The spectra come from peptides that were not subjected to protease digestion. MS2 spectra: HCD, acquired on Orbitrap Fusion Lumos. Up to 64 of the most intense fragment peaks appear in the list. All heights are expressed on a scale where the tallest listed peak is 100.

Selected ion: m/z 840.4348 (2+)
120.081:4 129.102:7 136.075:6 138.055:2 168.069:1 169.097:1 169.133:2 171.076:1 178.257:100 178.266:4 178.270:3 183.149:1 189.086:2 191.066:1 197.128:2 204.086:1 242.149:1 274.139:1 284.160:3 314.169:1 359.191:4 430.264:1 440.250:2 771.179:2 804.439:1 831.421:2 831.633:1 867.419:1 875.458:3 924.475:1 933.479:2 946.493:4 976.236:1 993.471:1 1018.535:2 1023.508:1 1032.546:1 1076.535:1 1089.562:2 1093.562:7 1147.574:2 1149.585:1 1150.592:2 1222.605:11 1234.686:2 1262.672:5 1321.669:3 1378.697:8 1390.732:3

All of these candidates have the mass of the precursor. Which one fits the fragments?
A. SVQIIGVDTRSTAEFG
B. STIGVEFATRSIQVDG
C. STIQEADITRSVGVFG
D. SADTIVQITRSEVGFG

Select B (STIGVEFATRSIQVDG). Series b and y, matched ions: 0 for A, 12 for B, 2 for C and 1 for D.

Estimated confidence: 0.99
Fragment assignments: 120.081 imm. F; 171.076 b(2)-H2O; 189.086 b(2); 191.066 y(2); 284.160 b(3)-H2O; 359.191 b(4); 440.250 b(5)-H2O; 831.421 precursor-H2O++; 875.458 y(8); 946.493 y(9); 1076.535 y(10)-NH3; 1093.562 y(10); 1149.585 b(11); 1222.605 y(11); 1262.672 b(12); 1321.669 y(12); 1378.697 y(13); 1390.732 b(13)